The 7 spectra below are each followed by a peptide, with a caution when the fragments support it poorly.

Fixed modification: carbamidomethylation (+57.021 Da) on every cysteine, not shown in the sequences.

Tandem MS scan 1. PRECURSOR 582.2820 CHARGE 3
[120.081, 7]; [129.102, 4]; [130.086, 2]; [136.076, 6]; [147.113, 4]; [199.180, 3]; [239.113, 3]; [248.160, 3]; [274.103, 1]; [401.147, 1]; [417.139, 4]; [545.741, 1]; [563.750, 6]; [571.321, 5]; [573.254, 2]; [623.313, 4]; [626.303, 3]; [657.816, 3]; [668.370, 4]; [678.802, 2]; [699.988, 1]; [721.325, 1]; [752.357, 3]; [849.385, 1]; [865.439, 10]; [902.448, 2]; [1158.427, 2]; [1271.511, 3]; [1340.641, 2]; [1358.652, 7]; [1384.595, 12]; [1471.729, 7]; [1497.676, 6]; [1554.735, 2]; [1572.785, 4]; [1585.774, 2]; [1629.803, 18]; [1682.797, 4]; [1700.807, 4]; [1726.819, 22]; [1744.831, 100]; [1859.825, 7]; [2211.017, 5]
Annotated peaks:
147.11,y1+ +K
248.16,y2+ +T
1358.65,y12+
1471.73,y13+ +I
1572.79,y14+ +T
1629.80,y15+ +G
274.10,b3+ +DGT
1158.43,b11+
1271.51,b12+ +L
1384.60,b13+ +L
1497.68,b14+ +I
129.10,y1-H2O+
130.09,y1-NH3+
1340.64,y12-H2O+
1744.83,p+
120.08,imm. F
Call: DGTIDFTPGSELLITK with a calcium ion in place of two protons (+37.947 Da) (unlocalised)
Reliability: good, 90%
Other contenders: none in contention

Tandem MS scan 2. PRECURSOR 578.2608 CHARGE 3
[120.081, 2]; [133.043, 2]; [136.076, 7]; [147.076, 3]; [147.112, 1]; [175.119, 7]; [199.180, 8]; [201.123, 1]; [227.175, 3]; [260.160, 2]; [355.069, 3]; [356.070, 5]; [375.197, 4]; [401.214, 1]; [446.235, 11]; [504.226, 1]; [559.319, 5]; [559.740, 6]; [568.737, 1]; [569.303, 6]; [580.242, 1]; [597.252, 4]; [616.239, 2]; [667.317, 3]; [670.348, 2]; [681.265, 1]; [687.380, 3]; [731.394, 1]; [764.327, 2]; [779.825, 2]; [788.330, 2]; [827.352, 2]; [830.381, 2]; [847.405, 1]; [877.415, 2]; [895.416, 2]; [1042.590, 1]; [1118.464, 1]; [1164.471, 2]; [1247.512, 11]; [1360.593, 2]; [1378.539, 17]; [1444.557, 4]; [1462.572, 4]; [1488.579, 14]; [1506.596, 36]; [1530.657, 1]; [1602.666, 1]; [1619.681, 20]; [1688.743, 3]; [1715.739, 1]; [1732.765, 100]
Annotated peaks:
175.12,y1+ +R
401.21,y3+ +PE
569.30,y5+ +PA
830.38,y7+ +TC
616.24,y10++ +YAE(+37.95)
1378.54,y11+ +F
1506.60,y12+ +Q
1619.68,y13+ +L
227.18,b2+ +LL
1164.47,b9+
681.27,y11-NH3++
1488.58,y12-H2O+
1602.67,y13-NH3+
199.18,a2+
1732.77,p+
120.08,imm. F
133.04,imm. C(cam)
136.08,imm. Y
Call: LLQFYAETCPAPER plus a calcium ion in place of two protons (+37.947 Da), site not determined
Reliability: good, 90%
Other contenders: none in contention

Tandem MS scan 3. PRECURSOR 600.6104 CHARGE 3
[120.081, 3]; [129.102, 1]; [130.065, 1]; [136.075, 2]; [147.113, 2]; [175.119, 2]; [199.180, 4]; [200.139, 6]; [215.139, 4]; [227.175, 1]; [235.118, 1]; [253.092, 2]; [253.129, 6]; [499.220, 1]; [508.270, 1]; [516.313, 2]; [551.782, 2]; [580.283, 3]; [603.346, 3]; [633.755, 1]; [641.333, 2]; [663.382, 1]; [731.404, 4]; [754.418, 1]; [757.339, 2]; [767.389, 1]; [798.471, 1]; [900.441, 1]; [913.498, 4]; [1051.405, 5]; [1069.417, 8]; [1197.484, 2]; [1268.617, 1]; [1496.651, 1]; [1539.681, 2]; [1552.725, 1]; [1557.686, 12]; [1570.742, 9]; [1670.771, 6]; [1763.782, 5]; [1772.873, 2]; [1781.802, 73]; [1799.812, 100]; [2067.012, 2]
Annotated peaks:
175.12,y1+ +R
516.31,y4+ +VLE
603.35,y5+ +S
731.40,y6+ +Q
1268.62,y11+
1557.69,y13+ +CE
1670.77,y14+ +I
1069.42,b9+
1197.48,b10+ +Q
1496.65,b13+ +SVL
1539.68,y13-H2O+
1051.41,b9-H2O+
215.14,a2+
1799.81,p+
Call: EICELTGIDQSVLER plus a calcium ion in place of two protons (+37.947 Da), site not determined
Reliability: good, 90%
Other contenders: none in contention

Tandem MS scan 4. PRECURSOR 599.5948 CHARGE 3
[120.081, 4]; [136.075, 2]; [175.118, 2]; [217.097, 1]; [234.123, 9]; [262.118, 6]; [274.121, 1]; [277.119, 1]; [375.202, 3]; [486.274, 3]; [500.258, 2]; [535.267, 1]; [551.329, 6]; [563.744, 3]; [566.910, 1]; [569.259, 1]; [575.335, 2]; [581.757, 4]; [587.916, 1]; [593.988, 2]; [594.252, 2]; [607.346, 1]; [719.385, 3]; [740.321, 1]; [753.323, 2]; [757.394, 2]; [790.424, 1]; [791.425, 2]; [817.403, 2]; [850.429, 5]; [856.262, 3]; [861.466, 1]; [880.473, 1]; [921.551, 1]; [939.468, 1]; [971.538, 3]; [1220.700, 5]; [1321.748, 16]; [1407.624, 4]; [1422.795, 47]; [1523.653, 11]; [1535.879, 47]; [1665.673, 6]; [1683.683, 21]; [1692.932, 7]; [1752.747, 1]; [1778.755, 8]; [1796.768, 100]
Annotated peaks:
175.12,y1+ +R
500.26,y4+ +THS
757.39,y7+ +GSL
1523.65,y13+
1683.68,y14+ +C
274.12,b2+ +IC
856.26,b6+
753.32,y13-H2O++
1665.67,y14-H2O+
1796.77,p+
Call: ICDQWDALGSLTHSR plus a calcium ion in place of two protons (+37.947 Da), site not determined
Reliability: tentative, 40%
Other contenders: none of these [tentative, 60%]

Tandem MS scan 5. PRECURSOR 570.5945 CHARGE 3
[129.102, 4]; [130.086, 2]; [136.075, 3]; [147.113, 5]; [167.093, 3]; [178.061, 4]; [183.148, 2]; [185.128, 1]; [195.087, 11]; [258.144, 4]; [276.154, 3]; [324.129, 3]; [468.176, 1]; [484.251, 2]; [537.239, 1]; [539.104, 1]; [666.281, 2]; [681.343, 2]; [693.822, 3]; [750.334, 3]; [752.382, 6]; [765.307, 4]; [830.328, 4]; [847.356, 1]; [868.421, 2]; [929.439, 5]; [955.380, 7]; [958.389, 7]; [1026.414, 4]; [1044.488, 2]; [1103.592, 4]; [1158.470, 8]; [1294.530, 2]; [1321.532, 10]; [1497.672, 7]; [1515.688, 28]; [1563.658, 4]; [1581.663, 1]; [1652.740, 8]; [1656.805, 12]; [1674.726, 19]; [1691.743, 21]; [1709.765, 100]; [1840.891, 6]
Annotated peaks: no ion series assigned
Call: no confident match

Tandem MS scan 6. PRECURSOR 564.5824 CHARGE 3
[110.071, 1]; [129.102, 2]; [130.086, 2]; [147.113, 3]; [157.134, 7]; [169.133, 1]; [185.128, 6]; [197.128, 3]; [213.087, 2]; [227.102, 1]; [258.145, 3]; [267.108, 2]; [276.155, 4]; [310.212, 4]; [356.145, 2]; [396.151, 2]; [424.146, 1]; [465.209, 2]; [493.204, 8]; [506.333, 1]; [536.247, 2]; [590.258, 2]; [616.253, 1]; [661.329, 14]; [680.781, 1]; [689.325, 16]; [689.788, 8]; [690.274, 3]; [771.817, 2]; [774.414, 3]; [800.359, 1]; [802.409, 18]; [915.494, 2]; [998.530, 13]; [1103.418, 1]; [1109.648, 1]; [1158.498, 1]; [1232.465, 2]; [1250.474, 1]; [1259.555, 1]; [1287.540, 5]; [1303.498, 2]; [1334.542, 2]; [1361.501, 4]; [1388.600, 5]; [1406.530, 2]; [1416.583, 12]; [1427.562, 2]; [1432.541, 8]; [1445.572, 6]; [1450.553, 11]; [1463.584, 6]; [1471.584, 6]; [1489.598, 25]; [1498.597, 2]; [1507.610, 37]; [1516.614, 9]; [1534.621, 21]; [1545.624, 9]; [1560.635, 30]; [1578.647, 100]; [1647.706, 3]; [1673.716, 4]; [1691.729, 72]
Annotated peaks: no ion series assigned
Call: no confident match

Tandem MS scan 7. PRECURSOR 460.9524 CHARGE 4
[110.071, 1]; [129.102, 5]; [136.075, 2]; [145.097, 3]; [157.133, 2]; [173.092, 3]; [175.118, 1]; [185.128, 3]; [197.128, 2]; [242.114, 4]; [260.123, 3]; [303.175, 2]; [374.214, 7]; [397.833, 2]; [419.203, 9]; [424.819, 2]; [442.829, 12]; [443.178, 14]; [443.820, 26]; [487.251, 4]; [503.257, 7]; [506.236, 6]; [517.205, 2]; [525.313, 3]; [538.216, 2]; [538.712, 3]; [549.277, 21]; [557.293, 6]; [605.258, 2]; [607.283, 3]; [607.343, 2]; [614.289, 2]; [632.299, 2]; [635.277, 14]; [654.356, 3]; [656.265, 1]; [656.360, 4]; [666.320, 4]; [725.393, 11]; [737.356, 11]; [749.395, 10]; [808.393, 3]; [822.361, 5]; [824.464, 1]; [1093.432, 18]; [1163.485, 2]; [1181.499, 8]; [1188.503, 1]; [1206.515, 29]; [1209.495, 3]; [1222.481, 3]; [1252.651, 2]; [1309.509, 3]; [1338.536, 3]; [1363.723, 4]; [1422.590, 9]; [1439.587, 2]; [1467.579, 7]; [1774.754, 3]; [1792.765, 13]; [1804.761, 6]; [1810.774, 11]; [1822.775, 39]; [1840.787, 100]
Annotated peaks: no ion series assigned
Call: unassigned

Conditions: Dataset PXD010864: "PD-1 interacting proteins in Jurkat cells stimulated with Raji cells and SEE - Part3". The specimen is from Homo sapiens. Affinity purification-mass spectrometry of Twin-Strep-tagged PD-1 expressed in Jurkat T cells to define the PD-1 interactome after contact with Raji B cells, with or without PD-L1 and the superantigen SEE. Cells were lysed before or 2 and 5 min after contact, with untagged PD-1 Jurkat cells as specificity controls, in three biological replicates. The runs here are peak lists from data-dependent runs used for spectral library building. enzyme=trypsin. Run on Orbitrap Fusion Lumos. Fragment m/z values are singly charged equivalents where a charge could be assigned, and as recorded otherwise.